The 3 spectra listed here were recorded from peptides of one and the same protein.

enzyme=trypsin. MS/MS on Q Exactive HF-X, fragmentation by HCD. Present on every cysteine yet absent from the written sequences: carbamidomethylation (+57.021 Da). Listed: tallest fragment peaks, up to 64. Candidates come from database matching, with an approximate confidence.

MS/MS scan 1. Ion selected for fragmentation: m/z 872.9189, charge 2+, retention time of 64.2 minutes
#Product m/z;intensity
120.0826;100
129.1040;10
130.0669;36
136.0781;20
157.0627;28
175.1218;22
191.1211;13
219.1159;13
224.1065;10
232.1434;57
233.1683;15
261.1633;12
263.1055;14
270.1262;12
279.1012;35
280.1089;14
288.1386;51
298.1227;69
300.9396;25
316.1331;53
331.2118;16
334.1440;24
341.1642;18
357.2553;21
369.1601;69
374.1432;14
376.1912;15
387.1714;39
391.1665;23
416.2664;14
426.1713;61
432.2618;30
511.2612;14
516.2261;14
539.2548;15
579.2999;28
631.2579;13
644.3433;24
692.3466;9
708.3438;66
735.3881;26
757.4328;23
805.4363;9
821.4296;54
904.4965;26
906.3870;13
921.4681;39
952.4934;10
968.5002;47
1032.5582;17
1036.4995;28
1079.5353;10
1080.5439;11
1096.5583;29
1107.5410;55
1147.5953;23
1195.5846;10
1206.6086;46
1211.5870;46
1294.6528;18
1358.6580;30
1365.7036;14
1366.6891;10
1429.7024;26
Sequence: EWAFDQFIEM(+15.99)TVGR (confidence 99%)
Explained peaks: {"120.0826": "immonium F", "175.1218": "y1", "191.1211": "internal AF-CO", "219.1159": "internal AF", "232.1434": "y2", "233.1683": "internal FI-CO", "261.1633": "internal FI", "263.1055": "internal FD", "288.1386": "a2", "298.1227": "b2-H2O", "316.1331": "b2", "331.2118": "y3", "334.1440": "internal AFD", "369.1601": "b3-H2O", "387.1714": "b3", "391.1665": "internal FDQ", "432.2618": "y4", "516.2261": "b4-H2O", "579.2999": "y5", "631.2579": "b5-H2O", "644.3433": "y6-CH4SO", "708.3438": "y6", "757.4328": "y7-CH4SO", "821.4296": "y7", "904.4965": "y8-CH4SO", "906.3870": "b7-H2O", "968.5002": "y8", "1032.5582": "y9-CH4SO", "1079.5353": "y9-NH3", "1080.5439": "y9-NH3+i", "1096.5583": "y9", "1147.5953": "y10-CH4SO", "1211.5870": "y10", "1294.6528": "y11-CH4SO", "1358.6580": "y11", "1365.7036": "y12-CH4SO", "1429.7024": "y12"}
Apparently also in the isolation window: YDFIVADWGFDQLR [z=2] - b2 279.1012, y3 416.2664, b3 426.1713, b4 539.2548, y6 735.3881, y7 921.4681, y8 1036.4995, y9 1107.5410, y10 1206.6086

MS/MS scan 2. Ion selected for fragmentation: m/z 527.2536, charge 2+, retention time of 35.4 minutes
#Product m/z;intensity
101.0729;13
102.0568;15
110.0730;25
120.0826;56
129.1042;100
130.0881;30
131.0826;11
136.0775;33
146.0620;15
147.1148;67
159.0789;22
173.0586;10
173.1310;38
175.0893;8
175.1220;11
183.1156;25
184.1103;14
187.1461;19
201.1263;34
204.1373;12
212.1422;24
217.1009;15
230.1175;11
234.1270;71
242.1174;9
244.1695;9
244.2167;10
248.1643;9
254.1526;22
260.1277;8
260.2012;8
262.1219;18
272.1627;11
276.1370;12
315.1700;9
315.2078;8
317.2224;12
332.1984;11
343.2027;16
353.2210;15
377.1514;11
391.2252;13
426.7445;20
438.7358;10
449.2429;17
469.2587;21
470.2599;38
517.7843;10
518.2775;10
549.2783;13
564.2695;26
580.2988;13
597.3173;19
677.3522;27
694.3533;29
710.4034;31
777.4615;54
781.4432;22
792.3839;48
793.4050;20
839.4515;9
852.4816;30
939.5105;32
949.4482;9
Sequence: NFDIDSSQK (confidence 99%)
Explained peaks: {"101.0729": "immonium Q", "120.0826": "immonium F", "129.1042": "y1-H2O", "130.0881": "y1-NH3", "147.1148": "y1", "234.1270": "a2", "262.1219": "b2", "377.1514": "b3", "449.2429": "y4", "564.2695": "y5", "677.3522": "y6", "792.3839": "y7"}

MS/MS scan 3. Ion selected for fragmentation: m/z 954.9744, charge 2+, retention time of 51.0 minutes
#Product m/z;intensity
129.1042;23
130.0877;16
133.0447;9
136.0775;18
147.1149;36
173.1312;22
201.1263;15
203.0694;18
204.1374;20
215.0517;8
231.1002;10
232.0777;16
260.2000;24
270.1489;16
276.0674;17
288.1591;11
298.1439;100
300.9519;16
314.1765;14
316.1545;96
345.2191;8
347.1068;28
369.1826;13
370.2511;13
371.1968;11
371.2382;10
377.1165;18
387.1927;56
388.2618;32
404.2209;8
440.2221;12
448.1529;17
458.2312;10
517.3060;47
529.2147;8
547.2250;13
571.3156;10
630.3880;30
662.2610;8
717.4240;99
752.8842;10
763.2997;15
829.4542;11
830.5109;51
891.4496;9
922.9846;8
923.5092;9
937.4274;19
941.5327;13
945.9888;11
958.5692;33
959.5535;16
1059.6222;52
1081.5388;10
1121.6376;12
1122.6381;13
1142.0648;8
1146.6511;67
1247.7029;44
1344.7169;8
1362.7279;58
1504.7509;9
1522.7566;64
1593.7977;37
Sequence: DSIACDTSTQLSLEQIK (confidence 99%)
Explained peaks: {"129.1042": "y1-H2O", "130.0877": "y1-NH3", "133.0447": "immonium C(cam)", "147.1149": "y1", "173.1312": "internal SI-CO", "201.1263": "internal SI", "203.0694": "b2", "232.0777": "internal AC", "260.2000": "y2", "276.0674": "internal CD", "288.1591": "a3", "298.1439": "b3-H2O", "316.1545": "b3", "347.1068": "internal ACD", "369.1826": "b4-H2O", "370.2511": "y3-H2O", "371.1968": "internal LEQ", "371.2382": "y3-NH3", "377.1165": "internal CDT", "387.1927": "b4", "388.2618": "y3", "448.1529": "internal ACDT", "458.2312": "internal SLEQ", "517.3060": "y4", "529.2147": "b5-H2O", "547.2250": "b5", "630.3880": "y5", "662.2610": "b6", "717.4240": "y6", "752.8842": "y13-H2O²⁺", "763.2997": "b7", "830.5109": "y7", "941.5327": "y8-NH3", "958.5692": "y8", "1059.6222": "y9", "1146.6511": "y10", "1247.7029": "y11", "1344.7169": "y12-H2O", "1362.7279": "y12", "1504.7509": "y13-H2O", "1522.7566": "y13", "1593.7977": "y14"}

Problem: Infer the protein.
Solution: Peptidoglycan binding domain protein (BN424_mp0035, A0A1Z5AWZ2, Carnobacterium maltaromaticum).

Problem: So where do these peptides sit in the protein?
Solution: DSIACDTSTQLSLEQIK (28-44), EWAFDQFIEMTVGR (206-219), NFDIDSSQK (240-248).

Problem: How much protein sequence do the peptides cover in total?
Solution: 8%, that is 40 of 471 residues.